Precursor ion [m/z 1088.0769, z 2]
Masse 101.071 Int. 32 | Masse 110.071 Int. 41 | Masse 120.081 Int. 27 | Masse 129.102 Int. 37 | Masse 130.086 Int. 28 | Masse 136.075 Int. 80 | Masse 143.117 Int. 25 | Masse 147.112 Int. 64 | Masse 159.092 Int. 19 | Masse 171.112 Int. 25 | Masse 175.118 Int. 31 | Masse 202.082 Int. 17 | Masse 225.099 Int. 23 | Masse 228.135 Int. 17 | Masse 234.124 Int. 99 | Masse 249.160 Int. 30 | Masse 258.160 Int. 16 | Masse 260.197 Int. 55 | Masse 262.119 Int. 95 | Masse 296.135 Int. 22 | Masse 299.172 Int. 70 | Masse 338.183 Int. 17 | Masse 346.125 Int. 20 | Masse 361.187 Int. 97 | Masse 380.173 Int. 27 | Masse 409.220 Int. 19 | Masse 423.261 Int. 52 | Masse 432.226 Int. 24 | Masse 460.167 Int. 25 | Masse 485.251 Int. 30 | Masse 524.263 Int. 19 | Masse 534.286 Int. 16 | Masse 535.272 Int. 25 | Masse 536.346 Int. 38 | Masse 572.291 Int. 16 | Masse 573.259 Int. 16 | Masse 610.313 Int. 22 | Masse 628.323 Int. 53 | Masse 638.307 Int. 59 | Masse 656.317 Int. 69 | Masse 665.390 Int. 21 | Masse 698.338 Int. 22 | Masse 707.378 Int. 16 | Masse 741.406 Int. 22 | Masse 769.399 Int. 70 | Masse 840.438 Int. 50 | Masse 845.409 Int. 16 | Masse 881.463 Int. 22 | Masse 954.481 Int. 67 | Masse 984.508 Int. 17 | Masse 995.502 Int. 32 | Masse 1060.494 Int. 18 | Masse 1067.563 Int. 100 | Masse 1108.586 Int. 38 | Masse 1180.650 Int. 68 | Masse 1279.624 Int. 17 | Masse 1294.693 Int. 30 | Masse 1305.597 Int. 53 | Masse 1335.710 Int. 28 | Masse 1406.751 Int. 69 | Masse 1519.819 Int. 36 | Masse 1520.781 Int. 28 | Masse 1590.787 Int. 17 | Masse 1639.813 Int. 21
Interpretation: NFVASHIANILNSEELYIK
Confidence: 0.99
Lower-ranked matches: nothing close
Elemental formula: C99H155N25O30; Calculated monoisotopic mass: 2174.1372 Da; Matched intensity: 78%; Backbone bonds with an ion: 15 of 18; Protein's organism: Zalophus californianus; Measured neutral mass: 2174.139 Da; Order not shown by the fragments: N1-F2, S5-H6, S13-E14
Ion assignments: 110.071 -> Imm-H; 120.081 -> Imm-F; 129.102 -> y1-H2O; 130.086 -> y1-NH3; 136.075 -> Imm-Y; 143.117 -> internal VA-CO; 147.112 -> y1; 171.112 -> internal VA; 202.082 -> internal NS; 225.099 -> internal SH; 228.135 -> internal NI; 234.124 -> a2; 260.197 -> y2; 262.119 -> b2; 296.135 -> internal ASH; 299.172 -> internal IAN; 338.183 -> internal SHI; 346.125 -> internal SEE; 361.187 -> b3; 409.220 -> internal ASHI; 423.261 -> y3; 432.226 -> b4; 460.167 -> internal NSEE; 534.286 -> b10(2+); 536.346 -> y4; 628.323 -> a6; 638.307 -> b6-H2O; 656.317 -> b6; 665.390 -> y5; 741.406 -> a7; 769.399 -> b7; 840.438 -> b8; 881.463 -> y7; 954.481 -> b9; 995.502 -> y8; 1067.563 -> b10; 1108.586 -> y9; 1180.650 -> b11; 1294.693 -> b12; 1335.710 -> y11; 1406.751 -> y12; 1639.813 -> b15

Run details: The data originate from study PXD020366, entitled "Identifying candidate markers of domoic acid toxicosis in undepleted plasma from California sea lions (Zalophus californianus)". The biological material was derived from Zalophus californianus. Re-analysis of undepleted plasma from California sea lions with or without chronic domoic acid toxicosis, to find candidate protein markers of the disease. 31 plasma samples (14 with toxicosis, 17 without) were analysed in randomized order by label-free shotgun proteomics, with a pooled sample as technical replicate. Recorded for this sample: material: plasma, undepleted. Proteins were cut into peptides with trypsin. The instrument was Orbitrap Fusion Lumos.